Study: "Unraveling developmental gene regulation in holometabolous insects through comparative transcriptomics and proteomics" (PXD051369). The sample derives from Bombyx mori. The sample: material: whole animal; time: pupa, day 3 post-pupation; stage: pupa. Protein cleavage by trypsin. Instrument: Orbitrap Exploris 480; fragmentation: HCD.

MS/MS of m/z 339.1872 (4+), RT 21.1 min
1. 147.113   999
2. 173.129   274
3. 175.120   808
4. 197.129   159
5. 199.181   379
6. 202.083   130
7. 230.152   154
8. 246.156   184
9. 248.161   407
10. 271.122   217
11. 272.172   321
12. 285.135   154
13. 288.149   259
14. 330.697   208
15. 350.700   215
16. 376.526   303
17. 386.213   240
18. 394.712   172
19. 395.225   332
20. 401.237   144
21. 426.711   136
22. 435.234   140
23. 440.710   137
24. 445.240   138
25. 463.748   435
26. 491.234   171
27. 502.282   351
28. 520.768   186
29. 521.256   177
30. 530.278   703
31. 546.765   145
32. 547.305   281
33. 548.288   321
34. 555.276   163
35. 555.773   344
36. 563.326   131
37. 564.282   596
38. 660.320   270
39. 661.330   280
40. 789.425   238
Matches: {"ILSNHKEHFTK": "confident, 99%"}
Precursor error: -0.3 ppm
Intensity explained: 52%
Backbone bonds with an ion: 8 of 10
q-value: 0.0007
Source protein: T-complex protein 1 subunit beta (Q2F6C2)
Position in protein: 172-182
Neutral mass: 1352.720 Da
Peak identities:
- y1, 147.113
- y2, 248.161
- y3, 395.225
- y5, 661.330
- y6, 789.425
- y7^2, 463.748
- y8^2, 520.768
- y9^2, 564.282
- y9^3, 376.526
- y2-18, 230.152
- y6-18^2, 386.213
- y9-18^2, 555.276
- y9-17^2, 555.773
- b5-18, 547.305
- b5-17, 548.288
- a2, 199.181
- internal SN, 202.083
- internal HF, 285.135